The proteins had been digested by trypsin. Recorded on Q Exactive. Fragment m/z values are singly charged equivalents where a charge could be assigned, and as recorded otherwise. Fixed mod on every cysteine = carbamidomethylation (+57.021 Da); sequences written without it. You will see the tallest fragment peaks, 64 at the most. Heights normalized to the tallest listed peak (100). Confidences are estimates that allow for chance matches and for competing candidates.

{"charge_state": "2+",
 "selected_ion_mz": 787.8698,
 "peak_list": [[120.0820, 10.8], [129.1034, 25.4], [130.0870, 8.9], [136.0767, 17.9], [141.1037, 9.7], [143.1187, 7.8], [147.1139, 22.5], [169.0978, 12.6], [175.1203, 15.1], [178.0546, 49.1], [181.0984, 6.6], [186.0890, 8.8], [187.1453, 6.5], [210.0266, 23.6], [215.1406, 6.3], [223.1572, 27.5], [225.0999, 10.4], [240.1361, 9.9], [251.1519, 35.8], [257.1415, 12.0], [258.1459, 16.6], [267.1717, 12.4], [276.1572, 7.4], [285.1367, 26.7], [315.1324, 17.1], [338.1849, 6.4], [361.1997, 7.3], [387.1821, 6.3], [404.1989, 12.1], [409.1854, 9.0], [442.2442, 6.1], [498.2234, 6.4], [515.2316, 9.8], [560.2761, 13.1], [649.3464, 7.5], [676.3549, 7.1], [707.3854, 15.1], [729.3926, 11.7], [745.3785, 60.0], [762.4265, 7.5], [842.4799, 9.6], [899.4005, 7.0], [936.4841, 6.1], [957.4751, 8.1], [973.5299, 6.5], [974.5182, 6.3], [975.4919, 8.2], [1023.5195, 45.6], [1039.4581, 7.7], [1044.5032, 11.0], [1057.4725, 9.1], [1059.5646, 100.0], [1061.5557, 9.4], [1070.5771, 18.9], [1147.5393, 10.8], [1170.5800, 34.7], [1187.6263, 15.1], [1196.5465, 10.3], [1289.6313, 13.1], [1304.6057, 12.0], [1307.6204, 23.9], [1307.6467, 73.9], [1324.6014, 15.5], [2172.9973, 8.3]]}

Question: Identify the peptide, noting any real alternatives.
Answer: HLQEEFDASLEEK
Confidence: 0.99

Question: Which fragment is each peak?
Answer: 120.0820 F immonium, 129.1034 y1-H2O, 130.0870 y1-NH3, 147.1139 y1, 223.1572 a2, 251.1519 b2, 258.1459 y2-H2O, 276.1572 y2, 361.1997 b3-H2O, 676.3549 y6, 899.4005 b7, 1039.4581 b9-H2O, 1057.4725 b9, 1196.5465 y10, 1324.6014 y11

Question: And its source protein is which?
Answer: Golgin subfamily A member 4 (GOLGA4, Q13439), residues 205 to 217.